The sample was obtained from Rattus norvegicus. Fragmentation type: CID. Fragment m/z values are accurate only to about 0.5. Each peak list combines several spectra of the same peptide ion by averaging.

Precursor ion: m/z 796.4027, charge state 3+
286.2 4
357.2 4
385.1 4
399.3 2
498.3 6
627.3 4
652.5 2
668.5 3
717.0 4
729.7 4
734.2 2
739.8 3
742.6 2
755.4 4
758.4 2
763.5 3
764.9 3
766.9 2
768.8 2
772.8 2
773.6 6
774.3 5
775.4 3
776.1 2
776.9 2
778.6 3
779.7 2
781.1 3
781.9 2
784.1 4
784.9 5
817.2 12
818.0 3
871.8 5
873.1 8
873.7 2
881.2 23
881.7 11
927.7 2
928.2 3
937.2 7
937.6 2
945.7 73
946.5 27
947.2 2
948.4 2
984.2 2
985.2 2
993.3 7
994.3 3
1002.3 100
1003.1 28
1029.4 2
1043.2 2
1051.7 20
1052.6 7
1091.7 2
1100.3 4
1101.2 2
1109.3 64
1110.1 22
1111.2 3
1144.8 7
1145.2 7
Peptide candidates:
* VADVLEQSLEELAQAESKDQGK (very likely)
PTMs: none
Molecular formula: C100H167N27O40
Monoisotopic mass: 2386.1864 Da
Matched intensity: 57%
Residues the ladder does not order: S8-L9, E10-K22
Identified fragments:
1002.3: y18++
945.7: y17++
1109.3: y20++
881.2: y16++
1051.7: y19++
817.2: y15++
1144.8: y21++
498.3: b5
286.2: b3
385.1: b4
627.3: b6
755.4: b7
717.0: y13++